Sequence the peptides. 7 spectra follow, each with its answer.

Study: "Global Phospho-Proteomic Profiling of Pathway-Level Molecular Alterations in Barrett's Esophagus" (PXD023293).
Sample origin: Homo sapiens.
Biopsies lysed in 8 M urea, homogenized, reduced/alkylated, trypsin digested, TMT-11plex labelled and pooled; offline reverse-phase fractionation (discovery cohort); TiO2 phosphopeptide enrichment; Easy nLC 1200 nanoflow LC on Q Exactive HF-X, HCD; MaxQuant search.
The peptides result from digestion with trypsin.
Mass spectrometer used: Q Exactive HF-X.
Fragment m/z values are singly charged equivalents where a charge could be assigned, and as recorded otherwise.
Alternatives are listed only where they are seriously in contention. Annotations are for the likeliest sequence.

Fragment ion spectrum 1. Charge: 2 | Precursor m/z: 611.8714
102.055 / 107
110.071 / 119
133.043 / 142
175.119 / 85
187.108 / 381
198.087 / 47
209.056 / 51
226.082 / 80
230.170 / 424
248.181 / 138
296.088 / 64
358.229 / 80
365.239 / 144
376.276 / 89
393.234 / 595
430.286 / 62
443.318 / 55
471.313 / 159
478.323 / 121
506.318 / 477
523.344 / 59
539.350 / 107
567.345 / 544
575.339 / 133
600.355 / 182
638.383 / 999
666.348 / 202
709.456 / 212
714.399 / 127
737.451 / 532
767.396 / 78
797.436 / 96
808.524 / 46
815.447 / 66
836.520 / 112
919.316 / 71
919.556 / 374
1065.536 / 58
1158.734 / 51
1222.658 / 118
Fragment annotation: y(2)+ = 187.108; b(2)+ = 430.286; b(3)+ = 567.345; b(4)+ = 638.383; b(5)+ = 737.451; b(6)+ = 836.520; b(7)-H2O+ = 919.556; a(3)+ = 539.350; a(5)+ = 709.456; a(6)+ = 808.524; immonium H = 110.071; intact tag = 230.170
Match: (tmt)-VTHAVVTVPA - 0.99
From protein: Endoplasmic reticulum chaperone BiP (HSPA5, P11021) | Taxon: Homo sapiens

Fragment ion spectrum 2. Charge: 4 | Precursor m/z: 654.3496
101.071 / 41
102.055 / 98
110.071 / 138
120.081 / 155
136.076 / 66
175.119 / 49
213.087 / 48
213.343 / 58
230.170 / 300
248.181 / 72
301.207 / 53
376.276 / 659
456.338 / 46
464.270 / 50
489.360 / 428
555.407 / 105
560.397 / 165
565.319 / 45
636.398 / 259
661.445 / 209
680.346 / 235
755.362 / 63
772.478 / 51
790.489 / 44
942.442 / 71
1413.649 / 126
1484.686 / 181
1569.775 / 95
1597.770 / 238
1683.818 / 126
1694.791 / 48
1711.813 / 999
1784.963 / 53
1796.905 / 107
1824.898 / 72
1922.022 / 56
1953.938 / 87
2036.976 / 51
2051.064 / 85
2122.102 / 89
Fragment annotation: y(1)+ = 376.276; y(2)+ = 489.360; y(3)+ = 560.397; y(4)+ = 661.445; y(5)+ = 790.489; b(1)+ = 301.207; b(2)+ = 464.270; b(3)+ = 565.319; b(4)+ = 680.346; b(6)+ = 942.442; b(10)+ = 1413.649; b(11)+ = 1484.686; b(12)+ = 1597.770; b(13)+ = 1711.813; b(14)+ = 1824.898; b(15)+ = 1953.938; y(5)-H2O+ = 772.478; b(13)-NH3+ = 1694.791; b(16)-H2O+ = 2036.976; a(12)+ = 1569.775; a(13)+ = 1683.818; a(14)+ = 1796.905; immonium E = 102.055; immonium F = 120.081; immonium Y = 136.076; intact tag = 230.170
Match: (tmt)-AYTN(deam)FDAERDALNIETAIK(tmt) - 0.99

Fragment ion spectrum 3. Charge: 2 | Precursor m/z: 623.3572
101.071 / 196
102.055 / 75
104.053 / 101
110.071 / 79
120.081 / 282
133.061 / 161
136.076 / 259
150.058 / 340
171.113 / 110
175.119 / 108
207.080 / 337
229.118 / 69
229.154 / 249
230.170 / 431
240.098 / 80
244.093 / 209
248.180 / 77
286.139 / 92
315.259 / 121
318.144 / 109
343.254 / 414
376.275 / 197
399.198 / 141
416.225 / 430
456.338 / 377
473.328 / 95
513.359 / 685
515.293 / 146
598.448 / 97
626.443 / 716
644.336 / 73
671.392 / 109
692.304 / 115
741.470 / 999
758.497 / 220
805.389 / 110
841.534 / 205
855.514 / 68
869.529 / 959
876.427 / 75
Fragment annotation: y(1)+ = 150.058; y(2)+ = 207.080; b(1)+ = 343.254; b(2)+ = 456.338; b(3)+ = 513.359; b(4)+ = 626.443; b(5)+ = 741.470; b(6)+ = 869.529; a(1)+ = 315.259; a(4)+ = 598.448; a(6)+ = 841.534; internal IG = 171.113; internal LD = 229.118; internal DQ = 244.093; internal GLD = 286.139; immonium Q = 101.071; immonium M = 104.053; intact tag = 230.170
Match: (tmt)-IIGLDQVAGM - 0.99
From protein: Myosin-9 (MYH9, P35579) | Taxon: Homo sapiens

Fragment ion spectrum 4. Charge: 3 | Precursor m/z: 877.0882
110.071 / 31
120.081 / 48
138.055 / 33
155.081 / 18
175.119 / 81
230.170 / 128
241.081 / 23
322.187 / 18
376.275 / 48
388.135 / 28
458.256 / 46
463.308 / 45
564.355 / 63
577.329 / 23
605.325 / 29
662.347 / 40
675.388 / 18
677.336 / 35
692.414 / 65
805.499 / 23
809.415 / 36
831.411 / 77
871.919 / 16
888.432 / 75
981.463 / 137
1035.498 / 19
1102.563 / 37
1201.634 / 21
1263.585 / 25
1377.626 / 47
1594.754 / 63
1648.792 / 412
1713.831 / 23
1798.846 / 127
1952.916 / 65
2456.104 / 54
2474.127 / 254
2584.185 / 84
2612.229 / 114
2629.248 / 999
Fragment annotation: y(1)+ = 175.119; y(2)+ = 322.187; y(6)+ = 677.336; y(8)+ = 831.411; y(9)+ = 888.432; y(10)+ = 1035.498; y(13)+ = 1263.585; y(15)+ = 1377.626; y(17)+ = 1648.792; b(3)+ = 458.256; b(4)+ = 605.325; b(5)+ = 662.347; b(6)+ = 809.415; b(8)+ = 981.463; b(15)+ = 1594.754; b(17)+ = 1798.846; b(19)+ = 1952.916; a(4)+ = 577.329; precursor+ = 2629.248; immonium F = 120.081; intact tag = 230.170
Match: (tmt)-GGNFGFGDSR(me2)GGGGNFGPGPGSNFR - 0.85
From protein: Heterogeneous nuclear ribonucleoproteins A2/B1 (HNRNPA2B1, P22626) | Taxon: Homo sapiens

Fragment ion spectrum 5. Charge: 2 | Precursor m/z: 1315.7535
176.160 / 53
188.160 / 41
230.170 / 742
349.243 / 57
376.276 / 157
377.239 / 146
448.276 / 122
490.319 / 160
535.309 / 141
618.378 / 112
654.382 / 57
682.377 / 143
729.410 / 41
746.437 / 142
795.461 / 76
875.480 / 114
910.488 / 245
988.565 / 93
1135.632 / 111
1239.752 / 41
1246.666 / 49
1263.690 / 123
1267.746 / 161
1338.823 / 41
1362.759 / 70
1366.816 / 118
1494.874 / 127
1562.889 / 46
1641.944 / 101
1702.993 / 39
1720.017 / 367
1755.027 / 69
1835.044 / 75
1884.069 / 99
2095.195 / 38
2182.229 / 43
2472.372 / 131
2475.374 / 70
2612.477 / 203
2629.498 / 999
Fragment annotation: y(1)+ = 376.276; y(2)+ = 490.319; y(3)+ = 618.378; y(4)+ = 746.437; y(5)+ = 875.480; y(6)+ = 988.565; y(7)+ = 1135.632; y(8)+ = 1263.690; y(9)+ = 1362.759; y(10)+ = 1720.017; y(11)+ = 1835.044; y(13)+ = 2095.195; y(14)+ = 2182.229; b(1)+ = 377.239; b(2)+ = 448.276; b(3)+ = 535.309; b(4)+ = 682.377; b(5)+ = 795.461; b(6)+ = 910.488; b(7)+ = 1267.746; b(8)+ = 1366.816; b(9)+ = 1494.874; b(10)+ = 1641.944; b(11)+ = 1755.027; b(12)+ = 1884.069; y(4)-NH3+ = 729.410; y(8)-NH3+ = 1246.666; y(10)-NH3+ = 1702.993; a(1)+ = 349.243; a(4)+ = 654.382; a(7)+ = 1239.752; a(8)+ = 1338.823; precursor+ = 2629.498; intact tag = 230.170
Match: (tmt)-FASFIDK(tmt)VQFLEQQNK(tmt) isolated at M+1 - 0.99
From protein: Keratin, type II cytoskeletal 4 (KRT4, P19013) | Taxon: Homo sapiens

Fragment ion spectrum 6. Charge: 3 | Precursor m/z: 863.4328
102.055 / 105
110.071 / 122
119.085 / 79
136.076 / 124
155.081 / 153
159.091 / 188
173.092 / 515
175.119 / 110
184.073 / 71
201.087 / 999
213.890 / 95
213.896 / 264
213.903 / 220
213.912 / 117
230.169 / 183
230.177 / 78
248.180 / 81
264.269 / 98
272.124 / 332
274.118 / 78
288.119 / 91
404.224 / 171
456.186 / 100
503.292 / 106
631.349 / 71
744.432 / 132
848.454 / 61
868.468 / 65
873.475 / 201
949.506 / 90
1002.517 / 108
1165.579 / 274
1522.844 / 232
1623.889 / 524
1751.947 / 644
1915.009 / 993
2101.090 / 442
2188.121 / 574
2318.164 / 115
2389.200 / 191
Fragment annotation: y(1)+ = 175.119; y(4)+ = 404.224; y(5)+ = 503.292; y(6)+ = 631.349; y(7)+ = 744.432; y(8)+ = 873.475; y(9)+ = 1002.517; y(10)+ = 1165.579; y(11)+ = 1522.844; y(12)+ = 1623.889; y(13)+ = 1751.947; y(14)+ = 1915.009; y(15)+ = 2101.090; y(16)+ = 2188.121; b(2)+ = 201.087; b(3)+ = 272.124; a(2)+ = 173.092; internal SW = 274.118; internal AES = 288.119; immonium E = 102.055; immonium Y = 136.076; immonium W = 159.091; intact tag = 230.169
Match: AEAESWYQTK(tmt)YEELQVTAGR - 0.99

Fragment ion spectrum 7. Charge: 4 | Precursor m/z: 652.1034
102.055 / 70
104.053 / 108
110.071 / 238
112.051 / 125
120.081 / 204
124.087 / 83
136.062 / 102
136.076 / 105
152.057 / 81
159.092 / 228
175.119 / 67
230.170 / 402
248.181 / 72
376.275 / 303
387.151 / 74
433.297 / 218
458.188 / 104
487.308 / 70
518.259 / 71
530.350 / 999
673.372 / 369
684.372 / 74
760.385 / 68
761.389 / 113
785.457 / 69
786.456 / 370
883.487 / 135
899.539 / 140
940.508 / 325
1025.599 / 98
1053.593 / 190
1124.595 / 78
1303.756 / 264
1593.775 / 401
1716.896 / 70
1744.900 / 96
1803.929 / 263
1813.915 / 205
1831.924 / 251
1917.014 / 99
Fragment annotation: y(1)+ = 376.275; y(2)+ = 433.297; y(3)+ = 530.350; y(13)+ = 1593.775; b(3)+ = 487.308; b(5)+ = 673.372; b(6)+ = 786.456; b(7)+ = 899.539; b(15)+ = 1744.900; b(16)+ = 1831.924; b(16)-H2O+ = 1813.915; a(15)+ = 1716.896; a(16)+ = 1803.929; immonium E = 102.055; immonium M = 104.053; intact tag = 230.170
Match: (tmt)-SGLGELILPENEPGSSIMPGK(tmt) with a sodium ion in place of a proton (+21.982 Da); the site is not settled - 0.90
From protein: Fumarate hydratase, mitochondrial (FH, P07954) | Taxon: Homo sapiens